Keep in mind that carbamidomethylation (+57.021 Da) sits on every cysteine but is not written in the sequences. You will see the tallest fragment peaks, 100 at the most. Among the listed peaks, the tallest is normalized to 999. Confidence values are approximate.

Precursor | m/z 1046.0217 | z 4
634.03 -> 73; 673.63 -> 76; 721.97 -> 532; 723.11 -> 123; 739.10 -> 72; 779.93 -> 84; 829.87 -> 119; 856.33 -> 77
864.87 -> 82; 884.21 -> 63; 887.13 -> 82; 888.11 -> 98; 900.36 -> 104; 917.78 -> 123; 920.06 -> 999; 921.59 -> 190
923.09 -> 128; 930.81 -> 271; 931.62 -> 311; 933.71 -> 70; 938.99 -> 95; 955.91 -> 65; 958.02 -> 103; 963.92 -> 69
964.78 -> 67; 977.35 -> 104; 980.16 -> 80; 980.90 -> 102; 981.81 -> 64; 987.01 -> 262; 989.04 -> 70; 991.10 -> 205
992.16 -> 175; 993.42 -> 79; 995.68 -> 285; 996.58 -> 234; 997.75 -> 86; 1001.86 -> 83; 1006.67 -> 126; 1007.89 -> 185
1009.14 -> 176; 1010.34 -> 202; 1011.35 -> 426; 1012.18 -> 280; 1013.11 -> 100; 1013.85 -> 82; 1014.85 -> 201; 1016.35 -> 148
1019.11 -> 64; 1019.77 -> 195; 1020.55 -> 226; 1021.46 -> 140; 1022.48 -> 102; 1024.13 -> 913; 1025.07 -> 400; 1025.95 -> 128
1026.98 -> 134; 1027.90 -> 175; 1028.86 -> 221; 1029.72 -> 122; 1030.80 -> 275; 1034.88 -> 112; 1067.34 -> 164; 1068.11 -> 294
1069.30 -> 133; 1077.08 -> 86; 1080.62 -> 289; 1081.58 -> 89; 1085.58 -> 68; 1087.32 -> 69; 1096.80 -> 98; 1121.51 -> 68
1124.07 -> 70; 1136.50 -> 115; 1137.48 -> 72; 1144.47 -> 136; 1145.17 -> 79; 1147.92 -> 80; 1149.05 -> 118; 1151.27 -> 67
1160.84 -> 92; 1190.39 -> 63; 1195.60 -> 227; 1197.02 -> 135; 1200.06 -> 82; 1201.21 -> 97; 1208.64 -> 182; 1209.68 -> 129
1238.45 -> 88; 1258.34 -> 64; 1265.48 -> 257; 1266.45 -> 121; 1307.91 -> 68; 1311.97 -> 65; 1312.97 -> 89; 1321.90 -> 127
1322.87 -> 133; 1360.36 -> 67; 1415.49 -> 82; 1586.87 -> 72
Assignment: Q(deam)NLLQAAGNVGQASGELLQQIGESDTDPHFQDVLM(ox)QLAK (0.45); QN(deam)LLQAAGNVGQASGELLQQIGESDTDPHFQDVLM(ox)QLAK (0.25); QNLLQAAGN(deam)VGQASGELLQQIGESDTDPHFQDVLM(ox)QLAK (0.10); QNLLQ(deam)AAGNVGQASGELLQQIGESDTDPHFQDVLM(ox)QLAK (0.10)
Measured neutral mass: 4180.058 Da
Marked peaks for the leading candidate: y18^2+ at 1024.13, y12^2+ at 721.97, b20^2+ at 1011.35, b21^2+ at 1068.11, y19^2+ at 1080.62, y17^2+ at 995.68, y22^2+ at 1265.48, y10 or y21^2+ at 1208.64, y20^2+ at 1144.47, y23^2+ at 1321.90, b22^2+ at 1096.80, b10-NH3 at 993.42, y11^2+ at 673.63

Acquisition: Digestion of the proteins employed trypsin. Frag. method: CID. Fragment m/z values are accurate only to about 0.5.